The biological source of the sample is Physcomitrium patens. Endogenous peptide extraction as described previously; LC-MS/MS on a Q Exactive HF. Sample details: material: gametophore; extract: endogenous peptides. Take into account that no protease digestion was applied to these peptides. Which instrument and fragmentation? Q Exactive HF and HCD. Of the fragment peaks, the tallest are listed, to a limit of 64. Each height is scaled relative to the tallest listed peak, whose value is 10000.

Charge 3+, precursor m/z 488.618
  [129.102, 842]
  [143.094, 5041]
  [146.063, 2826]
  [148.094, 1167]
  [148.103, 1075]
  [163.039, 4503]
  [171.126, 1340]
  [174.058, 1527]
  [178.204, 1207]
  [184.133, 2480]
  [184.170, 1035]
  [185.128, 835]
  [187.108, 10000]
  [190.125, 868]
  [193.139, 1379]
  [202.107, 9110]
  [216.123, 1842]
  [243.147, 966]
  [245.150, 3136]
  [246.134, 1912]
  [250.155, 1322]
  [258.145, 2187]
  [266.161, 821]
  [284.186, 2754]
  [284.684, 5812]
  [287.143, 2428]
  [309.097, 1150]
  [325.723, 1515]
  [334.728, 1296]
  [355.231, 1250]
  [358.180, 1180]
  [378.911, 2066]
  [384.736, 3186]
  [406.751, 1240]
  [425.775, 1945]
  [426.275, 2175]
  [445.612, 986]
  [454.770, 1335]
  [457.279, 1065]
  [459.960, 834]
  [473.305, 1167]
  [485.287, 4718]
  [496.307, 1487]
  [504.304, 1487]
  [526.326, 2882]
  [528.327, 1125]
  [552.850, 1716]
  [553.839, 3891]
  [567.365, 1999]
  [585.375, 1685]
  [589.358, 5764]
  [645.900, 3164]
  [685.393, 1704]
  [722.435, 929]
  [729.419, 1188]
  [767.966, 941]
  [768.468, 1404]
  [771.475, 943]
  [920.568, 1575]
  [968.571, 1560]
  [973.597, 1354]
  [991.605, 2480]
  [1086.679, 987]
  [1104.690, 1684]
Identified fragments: 187.11 -> y2; 258.15 -> y3; 457.28 -> y5; 771.48 -> y8; 454.77 -> y9++; 504.30 -> y10++; 553.84 -> y11++; 589.36 -> y12++; 645.90 -> y13++; 174.06 -> b1; 287.14 -> b2; 358.18 -> b3; 146.06 -> a1
ID: [+42.0106]-MLAVVHKSVAKAPA
Est. probability: 99%
Calculated monoisotopic mass: 1462.8330 Da
Intensity explained: 27%
Bond coverage: 9 of 13
Observed mass: 1462.832 Da
Order not shown by the fragments: K7-V9, A10-K11, P13-A14